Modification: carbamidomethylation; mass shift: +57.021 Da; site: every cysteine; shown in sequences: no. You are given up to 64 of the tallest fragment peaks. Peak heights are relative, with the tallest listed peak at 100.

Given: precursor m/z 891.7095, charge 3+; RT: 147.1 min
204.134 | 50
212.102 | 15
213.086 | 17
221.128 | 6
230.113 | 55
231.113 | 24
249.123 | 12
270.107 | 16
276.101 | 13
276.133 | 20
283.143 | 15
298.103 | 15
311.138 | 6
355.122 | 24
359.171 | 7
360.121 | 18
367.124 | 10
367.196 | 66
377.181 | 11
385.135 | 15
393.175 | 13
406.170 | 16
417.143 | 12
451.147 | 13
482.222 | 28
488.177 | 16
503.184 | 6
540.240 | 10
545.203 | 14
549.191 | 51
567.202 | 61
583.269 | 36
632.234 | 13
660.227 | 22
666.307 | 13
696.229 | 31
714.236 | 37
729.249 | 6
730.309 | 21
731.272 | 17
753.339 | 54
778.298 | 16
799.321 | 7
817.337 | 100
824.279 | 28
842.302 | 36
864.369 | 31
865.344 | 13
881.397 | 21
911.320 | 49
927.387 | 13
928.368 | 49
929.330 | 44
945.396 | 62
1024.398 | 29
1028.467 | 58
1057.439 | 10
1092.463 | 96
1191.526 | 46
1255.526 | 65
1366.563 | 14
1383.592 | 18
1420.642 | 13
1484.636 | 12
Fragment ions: 204.134 y(2) +GK, 367.196 y(3) +Y, 482.222 y(4) +D, 583.269 y(5) +T, 730.309 y(6) +M[Oxidation], 817.337 y(7) +S, 945.396 y(8) +Q, 1092.463 y(9) +F, 1255.526 y(10) +Y, 1383.592 y(11) +Q, 1484.636 y(12) +T, 298.103 b(3) +[Gln->pyro-Glu]-QAD, 355.122 b(4) +G, 567.202 b(6) +PD, 714.236 b(7) +M[Oxidation], 842.302 b(8) +Q, 929.330 b(9) +S, 666.307 y(6)-CH4SO, 753.339 y(7)-CH4SO, 799.321 y(7)-H2O, 881.397 y(8)-CH4SO, 927.387 y(8)-H2O, 928.368 y(8)-NH3, 1028.467 y(9)-CH4SO, 1191.526 y(10)-CH4SO, 1366.563 y(11)-NH3, 1420.642 y(12)-CH4SO, 549.191 b(6)-H2O, 696.229 b(7)-H2O, 778.298 b(8)-CH4SO, 824.279 b(8)-H2O, 911.320 b(9)-H2O, 1024.398 b(10)-H2O, 270.107 a(3), 212.102 internal-TQ-H2O, 213.086 internal-PD, 221.128 internal-FT-CO, 230.113 internal-TQ, 231.113 internal-FT-H2O, 249.123 internal-FT, 276.101 internal-M[Oxidation]Q, 276.133 internal-FQ, 283.143 internal-YF-CO, 311.138 internal-YF, 359.171 internal-FTQ-H2O, 360.121 internal-PDM[Oxidation], 377.181 internal-FTQ, 385.135 internal-DGPD, 393.175 internal-TQY, 417.143 internal-GPDM[Oxidation], 451.147 internal-SM[Oxidation]TD, 488.177 internal-PDM[Oxidation]Q, 540.240 internal-FTQY
Shortlist:
- [Gln->pyro-Glu]-QADGPDM[Oxidation]QSLFTQYFQSM[Oxidation]TDYGK (0.99)
PTMs: cyclisation to pyroglutamate on the N-terminus, oxidation on M7 and oxidation on M18; Mass error: +0.7 ppm; Matched intensity: 91%; Cleavages seen: 17 of 22; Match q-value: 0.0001; Residues the ladder does not order: Q1-D3, P5-D6, L10-F11, G22-K23

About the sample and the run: The proteins underwent trypsin digestion. Instrument of acquisition: Q Exactive Plus.